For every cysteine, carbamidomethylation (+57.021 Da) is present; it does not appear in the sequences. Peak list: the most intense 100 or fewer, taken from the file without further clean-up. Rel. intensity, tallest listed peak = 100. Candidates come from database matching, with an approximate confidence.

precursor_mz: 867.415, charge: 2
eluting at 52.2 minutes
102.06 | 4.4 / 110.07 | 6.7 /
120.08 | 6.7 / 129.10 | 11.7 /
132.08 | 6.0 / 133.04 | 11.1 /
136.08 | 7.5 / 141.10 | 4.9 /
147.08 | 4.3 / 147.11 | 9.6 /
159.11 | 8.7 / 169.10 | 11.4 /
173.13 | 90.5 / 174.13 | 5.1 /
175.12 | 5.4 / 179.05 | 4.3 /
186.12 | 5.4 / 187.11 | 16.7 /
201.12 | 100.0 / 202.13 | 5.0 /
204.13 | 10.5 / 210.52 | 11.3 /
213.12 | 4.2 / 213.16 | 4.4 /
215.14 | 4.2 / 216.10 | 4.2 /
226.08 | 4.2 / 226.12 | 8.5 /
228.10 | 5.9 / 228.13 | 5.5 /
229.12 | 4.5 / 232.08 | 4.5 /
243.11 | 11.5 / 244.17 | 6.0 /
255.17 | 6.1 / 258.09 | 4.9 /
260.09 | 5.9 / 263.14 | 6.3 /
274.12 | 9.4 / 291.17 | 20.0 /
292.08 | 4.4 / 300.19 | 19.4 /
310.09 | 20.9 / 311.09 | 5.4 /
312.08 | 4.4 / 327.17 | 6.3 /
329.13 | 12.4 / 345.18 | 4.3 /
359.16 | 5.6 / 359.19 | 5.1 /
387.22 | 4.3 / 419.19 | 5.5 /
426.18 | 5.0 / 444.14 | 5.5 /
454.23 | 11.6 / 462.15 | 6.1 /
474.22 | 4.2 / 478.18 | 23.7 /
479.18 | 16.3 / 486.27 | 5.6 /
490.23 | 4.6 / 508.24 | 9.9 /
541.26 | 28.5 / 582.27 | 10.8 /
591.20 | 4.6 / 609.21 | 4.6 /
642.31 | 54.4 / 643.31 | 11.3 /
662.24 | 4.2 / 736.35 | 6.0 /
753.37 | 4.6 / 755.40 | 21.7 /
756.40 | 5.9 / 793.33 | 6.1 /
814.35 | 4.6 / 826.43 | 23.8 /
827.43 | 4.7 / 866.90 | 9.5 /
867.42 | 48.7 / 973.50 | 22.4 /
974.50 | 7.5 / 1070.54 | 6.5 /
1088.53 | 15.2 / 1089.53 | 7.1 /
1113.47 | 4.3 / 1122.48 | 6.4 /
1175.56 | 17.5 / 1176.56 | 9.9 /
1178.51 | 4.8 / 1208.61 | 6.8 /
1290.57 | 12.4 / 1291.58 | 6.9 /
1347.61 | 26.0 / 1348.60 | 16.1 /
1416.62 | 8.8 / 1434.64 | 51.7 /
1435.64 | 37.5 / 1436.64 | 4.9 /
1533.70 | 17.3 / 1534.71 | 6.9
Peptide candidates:
#1 SIVSGDSDFAITSYSGK: near certain
Modified residues: none
Elemental formula: C75H116N18O29
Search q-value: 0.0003
Protein match: Protocadherin-like protein (LOC116305706, A0A6P8J133)
Protein positions: 704-720
Precursor neutral mass: 1732.815 Da
Annotated peaks: y1 147.11, y2 204.13, y3 291.17, y4 454.23, y5 541.26, y6 642.31, y7 755.40, y8 826.43, y9 973.50, y10 1088.53, y11 1175.56, y12 1290.57, y13 1347.61, y14 1434.64, y15 1533.70, b2 201.12, b3 300.19, b4 387.22, y1-H2O 129.10, y2-H2O 186.12, y2-NH3 187.11, y14-H2O 1416.62, a2 173.13, int IV 213.16, int IT 215.14, int SGD 260.09, int VSGD 359.16, immonium F 120.08, immonium Y 136.08, a2 isotope 174.13, b2 isotope 202.13, y6 isotope 643.31, y7 isotope 756.40, y8 isotope 827.43, y9 isotope 974.50, y10 isotope 1089.53, y11 isotope 1176.56, y12 isotope 1291.58, y13 isotope 1348.60, y14 isotope 1435.64, y14 2nd isotope 1436.64, y15 isotope 1534.71

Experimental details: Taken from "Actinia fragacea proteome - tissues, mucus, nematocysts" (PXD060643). This one is from Actinia fragacea. Conditions of this sample: extract: SDT buffer protein extract, trypsin digest. Proteolytic enzyme: trypsin. Tandem mass spectra were obtained on Q Exactive HF by means of HCD fragmentation.